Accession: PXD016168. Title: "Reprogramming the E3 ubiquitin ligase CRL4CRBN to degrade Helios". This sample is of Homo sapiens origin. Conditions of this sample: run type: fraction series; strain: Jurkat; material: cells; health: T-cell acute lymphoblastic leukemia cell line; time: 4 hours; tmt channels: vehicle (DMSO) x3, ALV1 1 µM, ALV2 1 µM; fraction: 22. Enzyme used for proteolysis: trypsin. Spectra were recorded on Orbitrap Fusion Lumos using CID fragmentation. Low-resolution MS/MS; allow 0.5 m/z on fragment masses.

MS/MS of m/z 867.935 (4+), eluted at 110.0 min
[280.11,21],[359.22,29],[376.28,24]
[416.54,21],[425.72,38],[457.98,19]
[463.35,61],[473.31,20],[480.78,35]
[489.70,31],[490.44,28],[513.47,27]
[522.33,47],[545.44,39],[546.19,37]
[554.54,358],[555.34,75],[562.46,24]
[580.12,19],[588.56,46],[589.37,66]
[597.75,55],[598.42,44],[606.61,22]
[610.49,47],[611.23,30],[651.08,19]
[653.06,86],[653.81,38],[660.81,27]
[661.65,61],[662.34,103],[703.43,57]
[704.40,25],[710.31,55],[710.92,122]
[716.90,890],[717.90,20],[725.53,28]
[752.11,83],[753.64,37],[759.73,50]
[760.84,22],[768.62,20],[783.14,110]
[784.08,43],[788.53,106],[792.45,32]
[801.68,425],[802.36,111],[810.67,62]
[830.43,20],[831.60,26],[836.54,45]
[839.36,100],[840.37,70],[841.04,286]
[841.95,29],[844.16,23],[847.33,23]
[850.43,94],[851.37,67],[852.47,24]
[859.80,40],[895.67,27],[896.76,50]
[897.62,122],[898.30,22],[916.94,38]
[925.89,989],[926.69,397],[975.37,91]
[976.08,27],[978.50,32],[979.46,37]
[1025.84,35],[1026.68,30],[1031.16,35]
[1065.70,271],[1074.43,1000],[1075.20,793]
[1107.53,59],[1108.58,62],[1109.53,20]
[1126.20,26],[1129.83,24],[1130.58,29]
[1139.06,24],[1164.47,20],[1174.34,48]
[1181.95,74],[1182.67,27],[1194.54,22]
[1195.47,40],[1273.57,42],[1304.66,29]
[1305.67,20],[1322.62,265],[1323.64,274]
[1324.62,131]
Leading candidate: [TMT6plex]-EAGTDM[Oxidation]QESQPTVGLDDETPQLLGPTHK[TMT6plex]
How sure: 0.99
PTMs: a TMT 6/10/11-plex tag on the N-terminus, oxidation on M6 and a TMT 6/10/11-plex tag on K28
Monoisotopic mass: 3467.7132 Da
Explained intensity: 36%
Bond coverage: 12 of 27
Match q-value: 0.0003
Order not shown by the fragments: E1-D5, P11-T12, L15-D16, D17-T26
Marked peaks: 376.28 is y1 | 513.47 is y2 | 554.54 is b8²⁺ | 703.43 is b5 | 704.40 is b5 isotope | 783.14 is y12²⁺ | 788.53 is y20³⁺ | 839.36 is b14²⁺ | 850.43 is b6 | 925.89 is y15²⁺ | 975.37 is y16²⁺ | 978.50 is b7 | 1074.43 is y18²⁺ | 1107.53 is b8 | 1194.54 is b9 | 1322.62 is b10 | 1323.64 is b10 isotope